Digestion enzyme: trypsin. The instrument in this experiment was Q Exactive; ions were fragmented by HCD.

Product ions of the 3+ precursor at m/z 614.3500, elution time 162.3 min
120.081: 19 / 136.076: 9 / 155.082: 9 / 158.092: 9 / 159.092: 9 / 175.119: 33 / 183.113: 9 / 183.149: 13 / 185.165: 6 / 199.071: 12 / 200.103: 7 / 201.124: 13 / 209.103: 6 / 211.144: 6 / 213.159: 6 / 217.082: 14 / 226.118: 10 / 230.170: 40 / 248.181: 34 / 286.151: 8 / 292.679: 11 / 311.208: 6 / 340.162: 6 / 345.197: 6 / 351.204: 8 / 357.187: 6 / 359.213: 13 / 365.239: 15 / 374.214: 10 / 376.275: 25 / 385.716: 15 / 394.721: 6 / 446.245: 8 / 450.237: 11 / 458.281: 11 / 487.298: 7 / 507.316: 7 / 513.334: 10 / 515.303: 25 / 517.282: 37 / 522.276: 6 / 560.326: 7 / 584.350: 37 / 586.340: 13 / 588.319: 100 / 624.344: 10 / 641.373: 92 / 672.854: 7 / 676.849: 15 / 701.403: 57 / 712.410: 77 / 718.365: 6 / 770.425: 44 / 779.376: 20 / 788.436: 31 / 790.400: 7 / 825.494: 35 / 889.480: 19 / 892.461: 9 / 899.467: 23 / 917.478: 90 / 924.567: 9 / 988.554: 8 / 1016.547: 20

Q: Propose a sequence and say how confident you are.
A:
- (+229.16)-ESAALSEVLAGPLAQR (prob. 99%)

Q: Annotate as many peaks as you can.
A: 155.08 -> GP internal; 158.09 -> y1-NH3; 175.12 -> y1; 183.11 -> LS-H2O internal; 183.15 -> PL-CO internal; 185.17 -> VL-CO internal; 199.07 -> SE-H2O internal; 200.10 -> AQ internal; 201.12 -> LS internal; 211.14 -> PL internal; 213.16 -> VL internal; 217.08 -> SE internal; 226.12 -> AGP internal; 230.17 -> tag ion; 286.15 -> y2-NH3; 292.68 -> y5++; 357.19 -> y3-NH3; 359.21 -> b1; 374.21 -> y3; 446.25 -> b2; 487.30 -> y4; 517.28 -> b3; 560.33 -> a4; 584.35 -> y5; 588.32 -> b4; 624.34 -> y6-NH3; 641.37 -> y6; 701.40 -> b5; 712.41 -> y7; 770.43 -> b6-H2O; 788.44 -> b6; 825.49 -> y8; 889.48 -> a7; 899.47 -> b7-H2O; 917.48 -> b7; 924.57 -> y9; 988.55 -> a8; 1016.55 -> b8